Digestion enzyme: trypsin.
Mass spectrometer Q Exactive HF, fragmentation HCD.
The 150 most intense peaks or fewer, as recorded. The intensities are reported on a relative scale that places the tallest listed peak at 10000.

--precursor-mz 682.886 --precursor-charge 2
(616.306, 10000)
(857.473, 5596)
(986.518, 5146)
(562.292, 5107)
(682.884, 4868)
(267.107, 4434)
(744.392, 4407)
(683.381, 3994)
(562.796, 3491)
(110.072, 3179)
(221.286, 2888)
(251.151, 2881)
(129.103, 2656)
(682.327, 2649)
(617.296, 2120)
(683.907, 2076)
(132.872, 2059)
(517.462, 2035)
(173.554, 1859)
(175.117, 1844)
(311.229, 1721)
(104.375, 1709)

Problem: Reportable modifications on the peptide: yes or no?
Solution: No, nothing to report.

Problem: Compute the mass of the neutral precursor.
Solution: 1363.757 Da = 2 × (m/z − 1.00728).

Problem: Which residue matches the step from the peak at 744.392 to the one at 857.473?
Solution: Difference 113.081, in line with leucine or isoleucine (L/I) (residue mass 113.084).

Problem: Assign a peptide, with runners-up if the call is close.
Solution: KLHELKPAEGSR
How sure: 99%

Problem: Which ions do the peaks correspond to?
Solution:
y6: 616.306
y8: 857.473
y9: 986.518
y10^2+: 562.292
precursor^2+: 682.884
int HE: 267.107
y7: 744.392
precursor^2+ 13C: 683.381
y10^2+ 13C: 562.796
H immonium: 110.072
y1: 175.117

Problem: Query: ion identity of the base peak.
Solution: Peak at m/z 616.306, assigned y6: the last 6 residues (PAEGSR), charge 1+.

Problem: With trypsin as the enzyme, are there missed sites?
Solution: Total missed: 1 (after K1).